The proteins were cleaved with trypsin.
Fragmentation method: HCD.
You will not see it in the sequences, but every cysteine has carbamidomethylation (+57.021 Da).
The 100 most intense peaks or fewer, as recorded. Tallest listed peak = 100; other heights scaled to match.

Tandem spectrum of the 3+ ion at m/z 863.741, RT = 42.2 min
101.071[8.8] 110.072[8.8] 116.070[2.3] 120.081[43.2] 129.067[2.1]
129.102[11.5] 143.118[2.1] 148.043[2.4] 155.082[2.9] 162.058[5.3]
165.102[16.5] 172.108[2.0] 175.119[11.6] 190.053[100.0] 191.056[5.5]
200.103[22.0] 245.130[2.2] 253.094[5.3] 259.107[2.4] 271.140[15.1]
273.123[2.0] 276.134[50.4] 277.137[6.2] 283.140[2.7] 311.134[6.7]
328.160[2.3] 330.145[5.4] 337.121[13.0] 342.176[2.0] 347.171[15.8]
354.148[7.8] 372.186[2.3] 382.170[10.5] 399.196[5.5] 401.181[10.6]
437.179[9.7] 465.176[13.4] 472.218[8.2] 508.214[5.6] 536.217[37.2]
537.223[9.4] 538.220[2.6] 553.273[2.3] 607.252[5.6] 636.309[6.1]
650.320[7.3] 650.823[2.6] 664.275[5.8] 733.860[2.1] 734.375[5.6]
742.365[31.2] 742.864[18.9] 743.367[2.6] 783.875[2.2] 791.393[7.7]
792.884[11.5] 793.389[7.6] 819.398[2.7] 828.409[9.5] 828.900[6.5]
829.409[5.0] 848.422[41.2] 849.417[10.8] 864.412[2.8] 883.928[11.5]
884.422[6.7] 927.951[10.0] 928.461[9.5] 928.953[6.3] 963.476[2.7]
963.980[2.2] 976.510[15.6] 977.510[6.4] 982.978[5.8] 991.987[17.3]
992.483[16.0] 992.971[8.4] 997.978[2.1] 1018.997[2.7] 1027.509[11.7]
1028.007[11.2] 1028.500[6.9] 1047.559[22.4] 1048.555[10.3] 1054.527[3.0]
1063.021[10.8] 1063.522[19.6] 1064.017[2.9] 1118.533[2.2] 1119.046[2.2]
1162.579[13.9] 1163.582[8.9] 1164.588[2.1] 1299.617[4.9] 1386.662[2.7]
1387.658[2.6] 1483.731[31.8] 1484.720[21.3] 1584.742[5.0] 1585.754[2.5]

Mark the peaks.
190.053 (b1+), 276.134 (int. FQ), 120.081 (Imm-F), 848.422 (y9+), 536.217 (b4+), 1483.731 (y15+), 742.365 (y15++), 1047.559 (y11+), 200.103 (int. QA), 1063.522 (y23++ isotope), 742.864 (y15++ isotope), 991.987 (y21++), 992.483 (y21++ isotope), 347.171 (int. FQA), 976.510 (y10+), 271.140 (int. QAA), 1162.579 (y12+), 465.176 (b3+), 337.121 (b2+), 1027.509 (y22++), 175.119 (y1+), 883.928 (y18-NH3++), 792.884 (y16++), 1028.007 (y22++ isotope), 1063.021 (y23++), 401.181 (b3-CH4SO+), 1048.555 (y11+ isotope), 927.951 (y19++), 437.179 (a3+), 828.409 (y17++), 537.223 (b4+ isotope), 1163.582 (y12+ isotope), 110.072 (Imm-H), 101.071 (Imm-Q), 472.218 (b4-CH4SO+), 791.393 (y8+), 793.389 (y16++ isotope), 650.320 (y13++), 884.422 (y18-NH3++ isotope), 977.510 (y10+ isotope), 277.137 (int. FQ isotope), 636.309 (int. PSHDAK), 664.275 (b6+), 982.978 (y21-H2O++), 508.214 (int. PSHDA), 607.252 (b5+), 734.375 (y7+), 191.056 (b1+ isotope), 162.058 (a1+), 253.094 (int. HD), 1584.742 (y16+), 1299.617 (y13+), 1054.527 (y23-NH3++), 1064.017 (y23++ 2nd isotope), 1386.662 (y14+), 1018.997 (y22-NH3++), 963.476 (y20++), 819.398 (y17-H2O++), 1387.658 (y14+ isotope), 743.367 (y15++ 2nd isotope), 650.823 (y13++ isotope), 1585.754 (y16+ isotope), 372.186 (int. AQAT), 328.160 (int. QAAG), 963.980 (y20++ isotope), 1118.533 (y24-NH3++), 783.875 (y16-H2O++), 733.860 (y15-NH3++), 129.067 (int. AG), 1164.588 (y12+ 2nd isotope), 273.123 (b2-CH4SO+), 342.176 (int. AAQA), 172.108 (int. QA-CO)

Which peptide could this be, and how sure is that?
(+42.01)-M(+15.99)FQAAGAAQATPSHDAKGGGSSTVQR
Posterior probability: 99%
Alternative assignments: -

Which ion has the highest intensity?
The ion b1+ accounts for m/z 190.053: the first residue (M), charge 1+.

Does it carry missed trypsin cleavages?
1, namely after K17.